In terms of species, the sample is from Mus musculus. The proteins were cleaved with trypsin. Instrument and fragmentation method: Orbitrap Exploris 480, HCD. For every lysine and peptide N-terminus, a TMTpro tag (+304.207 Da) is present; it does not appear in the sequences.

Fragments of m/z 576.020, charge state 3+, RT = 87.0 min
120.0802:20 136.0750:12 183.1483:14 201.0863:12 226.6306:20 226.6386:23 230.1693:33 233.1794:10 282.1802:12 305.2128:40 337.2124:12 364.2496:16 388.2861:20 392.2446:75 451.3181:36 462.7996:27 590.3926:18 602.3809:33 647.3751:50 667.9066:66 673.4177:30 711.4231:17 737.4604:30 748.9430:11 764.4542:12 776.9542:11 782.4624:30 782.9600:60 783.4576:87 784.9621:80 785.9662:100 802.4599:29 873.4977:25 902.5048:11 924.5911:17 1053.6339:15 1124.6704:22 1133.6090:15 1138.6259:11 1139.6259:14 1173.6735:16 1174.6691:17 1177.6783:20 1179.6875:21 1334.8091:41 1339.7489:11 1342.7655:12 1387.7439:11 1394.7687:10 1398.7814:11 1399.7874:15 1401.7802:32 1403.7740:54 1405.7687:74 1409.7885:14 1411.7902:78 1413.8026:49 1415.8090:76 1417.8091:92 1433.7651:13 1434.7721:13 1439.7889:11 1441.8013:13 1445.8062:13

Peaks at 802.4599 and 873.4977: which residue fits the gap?
The gap amounts to 71.0378; the matching residue is alanine (A) at residue mass 71.0371.

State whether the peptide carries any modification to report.
No, none.

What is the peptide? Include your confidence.
SPIAEAVFRK
Estimated confidence: 99%
Lower-ranked matches: n/a

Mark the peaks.
451.3181 (y1), 924.5911 (y5), 462.7996 (y5^2), 1053.6339 (y6), 1124.6704 (y7), 1334.8091 (y9), 667.9066 (y9^2), 392.2446 (b1), 602.3809 (b3), 673.4177 (b4), 802.4599 (b5), 873.4977 (b6), 590.3926 (y2-NH3), 737.4604 (y3-NH3), 364.2496 (a1), 282.1802 (internal-PIA), 120.0802 (imm(F)), 305.2128 (whole tag)

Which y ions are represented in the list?
y1, y5, y6, y7 and y9.

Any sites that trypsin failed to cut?
Yes, 1; the enzyme did not cut after R9.